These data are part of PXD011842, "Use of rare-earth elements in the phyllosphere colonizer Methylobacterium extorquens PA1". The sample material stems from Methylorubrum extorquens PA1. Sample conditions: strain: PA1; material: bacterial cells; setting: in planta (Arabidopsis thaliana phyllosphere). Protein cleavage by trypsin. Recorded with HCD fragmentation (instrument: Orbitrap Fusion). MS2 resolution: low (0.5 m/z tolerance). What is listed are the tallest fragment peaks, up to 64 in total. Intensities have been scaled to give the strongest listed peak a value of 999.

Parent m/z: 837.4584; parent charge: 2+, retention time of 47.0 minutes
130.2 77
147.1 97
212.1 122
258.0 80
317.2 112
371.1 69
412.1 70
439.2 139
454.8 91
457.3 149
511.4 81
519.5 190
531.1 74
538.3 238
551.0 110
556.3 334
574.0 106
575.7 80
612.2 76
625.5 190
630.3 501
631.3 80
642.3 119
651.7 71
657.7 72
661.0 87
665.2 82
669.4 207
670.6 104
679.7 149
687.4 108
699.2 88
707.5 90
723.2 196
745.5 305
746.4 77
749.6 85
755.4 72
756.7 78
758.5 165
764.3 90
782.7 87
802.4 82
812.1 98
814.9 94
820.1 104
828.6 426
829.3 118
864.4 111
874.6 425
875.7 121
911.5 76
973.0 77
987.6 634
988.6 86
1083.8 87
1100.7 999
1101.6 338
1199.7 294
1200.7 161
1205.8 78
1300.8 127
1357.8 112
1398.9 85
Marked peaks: {"y(1)+ +K": 147.1, "y(5)+": 630.3, "y(6)+ +D": 745.5, "y(7)+ +E": 874.6, "y(8)+ +I": 987.6, "y(9)+ +I": 1100.7, "y(9)++": 551.0, "y(10)+ +V": 1199.7, "y(11)+ +T": 1300.8, "y(12)+ +G": 1357.8, "y(12)++": 679.7, "y(13)++ +S": 723.2, "y(14)++ +A": 758.5, "b(4)+": 317.2, "b(8)+": 687.4, "b(14)+": 1398.9, "y(1)-NH3+": 130.2, "y(2)-H2O+": 258.0, "y(14)-H2O++": 749.6, "b(3)-H2O+": 212.1, "b(6)-H2O+": 457.3, "b(7)-H2O+": 556.3, "b(8)-H2O+": 669.4, "b(10)-H2O+": 911.5, "b(15)-H2O++": 755.4, "precursor-H2O++": 828.6, "y(5)+ isotope": 631.3, "b(8)-H2O+ isotope": 670.6, "y(6)+ isotope": 746.4, "y(7)+ isotope": 875.7, "y(8)+ isotope": 988.6, "y(9)+ isotope": 1101.6, "y(10)+ isotope": 1200.7}
Leading candidate: GTASGTVIIEDVRVEK (prob. 0.50); else GTASGTVLIEDVRVEK (prob. 0.50)
Precursor neutral mass: 1672.902 Da